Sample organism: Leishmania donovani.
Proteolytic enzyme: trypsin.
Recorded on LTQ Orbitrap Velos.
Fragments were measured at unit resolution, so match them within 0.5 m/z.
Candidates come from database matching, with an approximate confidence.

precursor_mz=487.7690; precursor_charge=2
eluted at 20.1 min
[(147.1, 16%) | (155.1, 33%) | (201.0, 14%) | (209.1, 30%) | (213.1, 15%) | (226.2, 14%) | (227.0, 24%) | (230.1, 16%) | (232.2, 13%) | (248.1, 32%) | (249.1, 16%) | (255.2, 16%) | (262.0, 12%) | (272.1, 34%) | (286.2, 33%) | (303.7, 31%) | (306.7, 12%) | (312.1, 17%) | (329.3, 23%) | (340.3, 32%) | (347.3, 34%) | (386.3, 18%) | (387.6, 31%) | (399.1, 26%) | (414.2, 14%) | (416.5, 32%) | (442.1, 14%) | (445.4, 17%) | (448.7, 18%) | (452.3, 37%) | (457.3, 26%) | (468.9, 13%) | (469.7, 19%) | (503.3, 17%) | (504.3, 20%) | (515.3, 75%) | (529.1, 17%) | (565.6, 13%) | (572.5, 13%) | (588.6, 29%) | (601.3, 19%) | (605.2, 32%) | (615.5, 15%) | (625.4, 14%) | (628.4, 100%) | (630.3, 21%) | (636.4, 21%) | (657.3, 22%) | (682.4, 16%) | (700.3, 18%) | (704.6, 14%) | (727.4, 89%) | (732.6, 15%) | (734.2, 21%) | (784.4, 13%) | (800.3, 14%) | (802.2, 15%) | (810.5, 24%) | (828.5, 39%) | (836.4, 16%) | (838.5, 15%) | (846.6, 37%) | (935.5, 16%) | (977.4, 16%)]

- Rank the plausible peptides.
  RDVAGEVTK
Certainty: 98%

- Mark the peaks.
  147.1 = y1, 248.1 = y2, 347.3 = y3, 272.1 = b2, 628.4 = b6, 727.4 = b7, 828.5 = b8, 329.3 = y3-H2O, 255.2 = b2-NH3, 810.5 = b8-H2O

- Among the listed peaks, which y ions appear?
  y1, y2 and y3.